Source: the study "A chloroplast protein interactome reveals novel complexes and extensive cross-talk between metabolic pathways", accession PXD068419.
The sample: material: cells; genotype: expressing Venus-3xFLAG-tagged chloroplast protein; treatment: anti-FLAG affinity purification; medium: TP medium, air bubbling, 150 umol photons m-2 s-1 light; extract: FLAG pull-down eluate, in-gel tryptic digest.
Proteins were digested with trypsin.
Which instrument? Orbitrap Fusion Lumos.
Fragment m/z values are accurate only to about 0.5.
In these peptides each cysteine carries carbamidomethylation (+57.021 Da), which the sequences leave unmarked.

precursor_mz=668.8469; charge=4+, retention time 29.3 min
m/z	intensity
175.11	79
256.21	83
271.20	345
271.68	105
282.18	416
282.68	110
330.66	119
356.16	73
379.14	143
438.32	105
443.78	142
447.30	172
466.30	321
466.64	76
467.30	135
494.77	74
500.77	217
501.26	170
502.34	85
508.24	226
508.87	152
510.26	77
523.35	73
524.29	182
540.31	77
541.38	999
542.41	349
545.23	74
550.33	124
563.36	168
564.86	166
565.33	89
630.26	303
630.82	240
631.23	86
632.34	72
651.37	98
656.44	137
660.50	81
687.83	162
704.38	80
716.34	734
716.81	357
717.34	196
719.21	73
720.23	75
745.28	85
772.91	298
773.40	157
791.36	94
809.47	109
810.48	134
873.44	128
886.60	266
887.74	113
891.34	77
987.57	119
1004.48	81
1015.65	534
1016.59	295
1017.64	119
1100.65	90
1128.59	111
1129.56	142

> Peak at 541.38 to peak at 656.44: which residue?
The gap is 115.06, which matches aspartate (D), residue mass 115.03.

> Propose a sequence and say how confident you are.
- VRPLPPPEELLGDGSDGTADDPRIR [confident]

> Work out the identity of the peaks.
y1+ (175.11), b2+ (256.21), y4++ or y2-NH3+ (271.20), b5++ (282.18), b6++ (330.66), a4+ (438.32), b8++ (443.78), b4+ (466.30), y9++ (500.77), b9++ (508.24), y4-H2O+ (523.35), y4+ (541.38), y4+ M+1 (542.41), b5+ (563.36), b10++ (564.86), y12++ (630.26), y5+ (656.44), b6+ (660.50), y13++ (687.83), y20+++ (704.38), y14++ (716.34), y15++ (772.91), b8+ (886.60), b8+ M+1 (887.74), a9+ (987.57), b9+ (1015.65), b9+ M+1 (1016.59), a10+ (1100.65), b10+ (1128.59)

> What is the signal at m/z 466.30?
It is b4+ at m/z 466.30: the first 4 residues (VRPL), charge 1+.

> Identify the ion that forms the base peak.
m/z 541.38 is due to y4+, that is, the last 4 residues (PRIR), charge 1+.

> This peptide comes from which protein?
SAP domain-containing protein (CHLRE_15g635650v5, A0A0M5MUP5), residues 1521 to 1545.